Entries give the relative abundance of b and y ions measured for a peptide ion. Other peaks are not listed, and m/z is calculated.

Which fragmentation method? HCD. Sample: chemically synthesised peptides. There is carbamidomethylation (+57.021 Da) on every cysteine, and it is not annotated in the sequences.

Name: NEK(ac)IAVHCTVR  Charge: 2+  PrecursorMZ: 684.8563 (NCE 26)
[842.430, 100] [y7] [414.198, 80] [b3] [672.325, 60] [y5] [955.514, 57] [y8] [563.313, 54] [y9++] [771.393, 34] [y6] [527.282, 26] [b4] [535.266, 19] [y4] [1125.620, 17] [y9] [598.320, 16] [b5]
[478.261, 15] [y8++] [627.835, 14] [y10++] [175.119, 9] [y1] [244.093, 9] [b2] [697.388, 9] [b6] [834.447, 8] [b7] [349.198, 6] [b6++] [1194.594, 5] [b10] [274.187, 2] [y2] [421.719, 2] [y7++]

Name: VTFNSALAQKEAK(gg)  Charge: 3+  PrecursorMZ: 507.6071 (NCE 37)
[788.426, 100] [y6] [589.330, 85] [y4] [201.123, 78] [b2] [261.156, 63] [y1] [901.510, 52] [y7] [332.193, 47] [y2] [1059.579, 33] [y9] [717.389, 32] [y5] [1060.579, 20] [b10] [972.547, 18] [y8]
[461.235, 14] [y3] [530.293, 12] [y9++] [1173.622, 11] [y10] [131.081, 10] [y1++] [595.314, 7] [b11++] [530.793, 6] [b10++] [549.267, 6] [b5] [462.235, 5] [b4] [620.304, 5] [b6] [733.388, 4] [b7]
[394.717, 3] [y6++] [711.373, 3] [y12++] [348.192, 2] [b3]

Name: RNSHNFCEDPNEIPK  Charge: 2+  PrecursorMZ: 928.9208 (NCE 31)
[244.166, 100] [y2] [1160.454, 99] [b9] [750.800, 78] [b12++] [697.388, 35] [y6] [1613.676, 27] [b13] [686.278, 25] [b11++] [1500.592, 24] [b12] [580.731, 18] [b9++] [807.342, 17] [b13++] [147.113, 11] [y1]
[357.250, 11] [y3] [916.384, 8] [b7] [1045.427, 8] [b8] [1586.690, 8] [y13] [756.354, 7] [b6] [609.285, 6] [b5] [495.242, 5] [b4] [793.849, 4] [y13++] [1371.549, 4] [b11]

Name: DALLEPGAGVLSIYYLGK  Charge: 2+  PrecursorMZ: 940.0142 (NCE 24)
[1337.746, 100] [y13] [300.155, 48] [b3] [669.377, 40] [y13++] [542.282, 31] [b5] [413.239, 30] [b4] [1466.789, 15] [y14] [1112.635, 9] [y10] [187.071, 6] [b2] [956.545, 6] [y8] [204.134, 5] [y2]
[643.345, 5] [y5] [767.393, 5] [b8] [843.461, 5] [y7] [480.282, 4] [y4] [733.898, 4] [y14++] [317.218, 3] [y3] [1240.694, 3] [y12] [756.429, 2] [y6] [923.483, 2] [b10] [1055.614, 2] [y9]
[1183.672, 2] [y11] [1579.873, 2] [y15] [1036.567, 1] [b11]

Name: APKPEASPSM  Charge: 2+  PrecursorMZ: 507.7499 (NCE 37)
[681.357, 100] [b7] [334.143, 71] [y3] [150.058, 60] [y1] [237.090, 35] [y2] [594.325, 24] [b6] [169.097, 22] [b2] [297.192, 22] [b3] [523.287, 15] [b5] [865.441, 11] [b9] [421.175, 8] [y4]
[718.308, 8] [y7] [846.403, 8] [y8] [341.182, 5] [b7++] [389.708, 5] [b8++] [394.245, 4] [b4] [262.147, 2] [b5++] [778.409, 2] [b8] [943.455, 2] [y9]

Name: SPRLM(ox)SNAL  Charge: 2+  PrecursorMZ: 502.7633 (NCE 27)
[437.216, 100] [b8++] [873.425, 62] [b8] [802.388, 59] [b7] [401.697, 44] [b7++] [601.313, 36] [b5] [132.102, 35] [y1] [203.139, 29] [y2] [688.345, 11] [b6] [341.193, 9] [b3] [301.160, 8] [b5++]
[454.277, 6] [b4] [344.676, 4] [b6++] [404.214, 3] [y4] [185.092, 2] [b2] [317.182, 2] [y3] [459.247, 2] [y8++] [820.435, 2] [y7]

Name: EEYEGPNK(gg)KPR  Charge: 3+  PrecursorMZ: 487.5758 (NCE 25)
[455.764, 100] [y7++] [601.817, 62] [y9++] [520.286, 47] [y8++] [427.254, 17] [y6++] [259.092, 9] [b2] [272.172, 5] [y2] [666.339, 5] [y10++] [321.706, 4] [y4++] [400.267, 2] [y3] [378.727, 1] [y5++]
[642.405, 1] [y4] [910.522, 1] [y7]

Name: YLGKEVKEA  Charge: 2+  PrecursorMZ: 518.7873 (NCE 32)
[760.420, 100] [y7] [437.256, 33] [y8++] [277.155, 31] [b2] [380.714, 23] [y7++] [474.263, 23] [b8++] [690.382, 22] [b6] [347.193, 21] [y3] [873.504, 19] [y8] [446.261, 14] [y4] [591.314, 14] [b5]
[575.304, 13] [y5] [219.098, 7] [y2] [703.398, 7] [y6] [818.477, 7] [b7] [462.271, 5] [b4] [334.176, 4] [b3] [352.203, 4] [y6++] [409.742, 2] [b7++]

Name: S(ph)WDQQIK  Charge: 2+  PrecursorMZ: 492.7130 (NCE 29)
[817.420, 100] [y6] [631.341, 86] [y5] [147.113, 48] [y1] [516.314, 33] [y4] [260.197, 21] [y2] [388.255, 11] [y3] [409.214, 9] [y6++]

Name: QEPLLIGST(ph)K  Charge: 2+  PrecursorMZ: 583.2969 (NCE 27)
[908.485, 100] [y8] [472.180, 51] [y4] [454.746, 49] [y8++] [258.108, 41] [b2] [585.264, 37] [y5] [698.348, 22] [y6] [147.113, 12] [y1] [811.432, 6] [y7] [355.161, 2] [b3] [415.159, 2] [y3]
[581.329, 2] [b5] [694.413, 2] [b6]

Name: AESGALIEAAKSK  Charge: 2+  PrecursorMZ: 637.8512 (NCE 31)
[746.441, 100] [y7] [537.811, 81] [y11++] [1074.615, 81] [y11] [633.357, 78] [y6] [201.087, 72] [b2] [859.525, 72] [y8] [987.583, 38] [y10] [504.314, 30] [y5] [416.178, 23] [b5] [529.262, 23] [b6]
[494.295, 21] [y10++] [930.562, 21] [y9] [234.145, 20] [y2] [288.119, 19] [b3] [602.333, 18] [y12++] [147.113, 17] [y1] [433.277, 17] [y4] [642.346, 16] [b7] [362.240, 14] [y3] [465.785, 8] [y9++]
[345.140, 7] [b4] [842.425, 6] [b9]

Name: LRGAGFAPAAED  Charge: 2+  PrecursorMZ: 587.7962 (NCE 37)
[673.378, 100] [b7] [385.719, 31] [b8++] [841.468, 29] [b9] [134.045, 20] [y1] [602.341, 20] [b6] [502.214, 18] [y5] [912.505, 18] [b10] [337.193, 11] [b7++] [263.087, 10] [y2] [421.238, 8] [b9++]
[334.124, 7] [y3] [270.192, 5] [b2] [455.272, 4] [b5] [770.431, 3] [b8] [398.251, 2] [b4] [405.162, 2] [y4] [573.251, 2] [y6] [301.674, 1] [b6++]

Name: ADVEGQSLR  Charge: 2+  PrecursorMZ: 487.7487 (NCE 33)
[560.315, 100] [y5] [689.358, 93] [y6] [788.426, 30] [y7] [187.071, 18] [b2] [175.119, 13] [y1] [503.294, 13] [y4] [286.140, 12] [b3] [375.235, 11] [y3] [903.453, 7] [y8] [288.203, 3] [y2]
[394.717, 3] [y7++] [415.182, 2] [b4]